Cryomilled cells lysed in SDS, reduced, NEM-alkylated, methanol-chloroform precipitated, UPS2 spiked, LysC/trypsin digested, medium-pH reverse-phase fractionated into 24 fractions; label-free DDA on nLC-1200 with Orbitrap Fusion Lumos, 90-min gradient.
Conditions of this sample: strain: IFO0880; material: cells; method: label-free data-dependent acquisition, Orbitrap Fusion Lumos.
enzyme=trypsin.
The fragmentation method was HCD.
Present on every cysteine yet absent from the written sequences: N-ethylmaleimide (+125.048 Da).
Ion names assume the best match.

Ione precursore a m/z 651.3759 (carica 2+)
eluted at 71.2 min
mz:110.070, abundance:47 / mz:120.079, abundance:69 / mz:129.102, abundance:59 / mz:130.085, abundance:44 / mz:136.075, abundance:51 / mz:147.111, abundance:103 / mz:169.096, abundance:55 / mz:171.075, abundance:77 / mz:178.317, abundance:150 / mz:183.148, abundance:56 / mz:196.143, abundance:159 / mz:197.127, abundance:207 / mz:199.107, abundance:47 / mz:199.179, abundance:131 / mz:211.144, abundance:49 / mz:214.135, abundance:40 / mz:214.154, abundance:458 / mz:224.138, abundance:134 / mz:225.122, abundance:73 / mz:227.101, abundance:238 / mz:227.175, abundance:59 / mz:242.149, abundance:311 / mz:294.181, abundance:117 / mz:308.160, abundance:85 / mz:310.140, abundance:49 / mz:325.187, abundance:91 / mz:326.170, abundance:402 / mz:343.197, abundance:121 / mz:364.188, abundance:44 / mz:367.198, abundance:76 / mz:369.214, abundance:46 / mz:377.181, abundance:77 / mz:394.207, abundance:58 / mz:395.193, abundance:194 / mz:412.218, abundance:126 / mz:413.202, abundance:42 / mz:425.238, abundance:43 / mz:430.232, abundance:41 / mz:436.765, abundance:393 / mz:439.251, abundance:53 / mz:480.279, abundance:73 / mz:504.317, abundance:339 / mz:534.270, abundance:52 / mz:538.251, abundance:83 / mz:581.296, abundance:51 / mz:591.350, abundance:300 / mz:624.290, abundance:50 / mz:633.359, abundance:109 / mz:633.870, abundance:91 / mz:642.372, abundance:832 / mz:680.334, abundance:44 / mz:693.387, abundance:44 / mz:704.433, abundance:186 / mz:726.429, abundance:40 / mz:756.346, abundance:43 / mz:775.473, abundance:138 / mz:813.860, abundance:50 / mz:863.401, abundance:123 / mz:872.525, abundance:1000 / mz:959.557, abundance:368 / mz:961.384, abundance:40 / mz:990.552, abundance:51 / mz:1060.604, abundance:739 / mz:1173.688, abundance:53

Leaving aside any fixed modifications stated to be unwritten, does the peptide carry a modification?
No modifications to list.

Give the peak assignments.
147.11  y(1)
294.18  y(2)
504.32  y(4)
591.35  y(5)
704.43  y(6)
775.47  y(7)
872.53  y(8)
436.77  y(8)++
959.56  y(9)
480.28  y(9)++
1060.60  y(10)
1173.69  y(11)
242.15  b(2)
343.20  b(3)
430.23  b(4)
129.10  y(1)-H2O
130.09  y(1)-NH3
224.14  b(2)-H2O
225.12  b(2)-NH3
325.19  b(3)-H2O
326.17  b(3)-NH3
412.22  b(4)-H2O
413.20  b(4)-NH3
581.30  b(6)-NH3
693.39  b(7)-H2O
990.55  b(10)-H2O
214.15  a(2)
642.37  precursor-H2O++
169.10  internal PA
183.15  internal PL-CO
211.14  internal PL
369.21  internal SPAL
120.08  imm F

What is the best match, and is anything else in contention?
QLTSPALSPLFK (prob. 99%)

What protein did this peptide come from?
Homoserine dehydrogenase (FGENESH: predicted gene_2.156, A0A0K3CD65, Rhodotorula toruloides), residues 157 to 168; the same sequence is also encoded elsewhere (other genes: 3).